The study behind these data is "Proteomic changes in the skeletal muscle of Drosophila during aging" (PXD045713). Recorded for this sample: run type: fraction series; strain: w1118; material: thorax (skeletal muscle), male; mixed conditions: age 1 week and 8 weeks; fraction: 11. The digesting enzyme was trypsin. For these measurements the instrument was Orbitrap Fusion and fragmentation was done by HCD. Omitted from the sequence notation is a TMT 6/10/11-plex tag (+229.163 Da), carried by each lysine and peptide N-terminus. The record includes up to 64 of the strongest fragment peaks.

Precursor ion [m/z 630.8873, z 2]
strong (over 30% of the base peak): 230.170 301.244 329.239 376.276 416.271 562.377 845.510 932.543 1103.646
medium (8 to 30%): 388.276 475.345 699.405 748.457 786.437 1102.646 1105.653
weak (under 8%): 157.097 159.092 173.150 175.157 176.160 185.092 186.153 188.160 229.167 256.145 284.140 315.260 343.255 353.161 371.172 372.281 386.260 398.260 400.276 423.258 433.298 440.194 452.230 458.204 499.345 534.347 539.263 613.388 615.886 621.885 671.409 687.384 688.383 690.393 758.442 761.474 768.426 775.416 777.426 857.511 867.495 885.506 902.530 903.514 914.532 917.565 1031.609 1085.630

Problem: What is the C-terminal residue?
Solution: K = lysine.

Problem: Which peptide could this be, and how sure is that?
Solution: VSPWSVK (confidence 0.99)

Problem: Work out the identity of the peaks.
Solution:
ion	m/z
int(SP-CO)	157.097
immonium W	159.092
int(SP)	185.092
intact tag	230.170
int(PW-CO)	256.145
int(PW)	284.140
a1	301.244
b1	329.239
int(SPW-H2O)	353.161
int(SPW)	371.172
y1	376.276
a2	388.276
b2-H2O	398.260
b2	416.271
y5++	423.258
int(SPWS)	458.204
y2	475.345
y3	562.377
parent-H2O++	621.885
a4	671.409
b4	699.405
y4	748.457
a5	758.442
b5-H2O	768.426
b5	786.437
y5	845.510
a6	857.511
b6-H2O	867.495
b6	885.506
y6-H2O	914.532
y6	932.543

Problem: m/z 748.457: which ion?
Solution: m/z 748.457: y4, the last 4 residues (WSVK), charge 1+.

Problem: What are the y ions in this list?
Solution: y1, y2, y3, y4, y5 and y6.

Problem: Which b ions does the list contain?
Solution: b1, b2, b4, b5 and b6.

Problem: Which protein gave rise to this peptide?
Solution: Large ribosomal subunit protein eL14 (RpL14, P55841), residues 88 to 94; number of other genes with the same peptide: 1.